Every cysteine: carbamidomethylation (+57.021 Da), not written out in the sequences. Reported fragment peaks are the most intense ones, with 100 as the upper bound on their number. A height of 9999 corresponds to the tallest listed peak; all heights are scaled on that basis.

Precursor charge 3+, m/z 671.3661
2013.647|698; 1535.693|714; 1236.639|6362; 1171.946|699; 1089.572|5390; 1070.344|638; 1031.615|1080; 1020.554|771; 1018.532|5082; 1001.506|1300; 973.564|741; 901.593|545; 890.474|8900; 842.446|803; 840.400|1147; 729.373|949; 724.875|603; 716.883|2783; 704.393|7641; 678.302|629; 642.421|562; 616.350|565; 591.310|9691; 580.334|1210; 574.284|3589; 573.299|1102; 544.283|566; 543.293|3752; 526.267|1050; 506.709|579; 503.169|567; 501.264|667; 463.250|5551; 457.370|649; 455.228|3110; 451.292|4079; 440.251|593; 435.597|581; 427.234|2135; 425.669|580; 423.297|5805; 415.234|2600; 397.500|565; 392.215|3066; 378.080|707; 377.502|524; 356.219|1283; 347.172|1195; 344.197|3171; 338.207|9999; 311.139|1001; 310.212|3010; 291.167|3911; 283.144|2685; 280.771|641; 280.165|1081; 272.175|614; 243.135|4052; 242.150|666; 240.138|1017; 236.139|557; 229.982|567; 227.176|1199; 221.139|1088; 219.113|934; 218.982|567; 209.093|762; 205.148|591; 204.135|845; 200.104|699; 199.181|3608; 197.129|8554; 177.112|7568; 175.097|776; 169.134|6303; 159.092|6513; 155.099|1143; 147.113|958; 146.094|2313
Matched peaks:
147.113	y1 +K
204.135	y2 +G
291.167	y3 +S
392.215	y4 +T
463.250	y5 +A
591.310	y6 +Q
704.393	y7 +I
890.474	y8 +W
1018.532	y9 +Q
1089.572	y10 +A
1236.639	y11 +F
716.883	y13²⁺ +PV
338.207	b3 +(pyro)-QIL
451.292	b4 +I
580.334	b5 +E
573.299	y6-H2O
574.284	y6-NH3
1001.506	y9-NH3
197.129	a2
310.212	a3
423.297	a4
199.181	internal IL-CO
200.104	internal AQ
219.113	internal FA
227.176	internal IL
242.150	internal IQ
243.135	internal IE
344.197	internal PVF
347.172	internal FAQ
356.219	internal LIE
415.234	internal PVFA
543.293	internal PVFAQ
729.373	internal PVFAQW
159.092	immonium W
Top candidate: (pyro)-QILIEPVFAQWIQATSGK [0.99]
Modified residues: cyclisation to pyroglutamate on the N-terminus
Formula: C95H146N22O26
Precursor mass error: -0.7 ppm
Backbone bonds with an ion: 14 of 17
Protein match: Photosystem I P700 chlorophyll a apoprotein A2 (psaB, P29255)
Location: 450-467
Protein's organism: Synechocystis sp.
Stretches of unproven order: Q1-L3, P6-V7

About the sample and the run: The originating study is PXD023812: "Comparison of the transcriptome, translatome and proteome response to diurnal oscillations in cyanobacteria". Organism: Synechocystis sp. PCC 6803 substr. GT-I. Recorded for this sample: strain: PCC 6803 substrain GT-I; material: cells; medium: BG-11; setting: turbidostat photobioreactor, artificial day-night light regime, 7% CO2. The proteins underwent trypsin digestion. For these measurements the instrument was Q Exactive HF and fragmentation was done by HCD.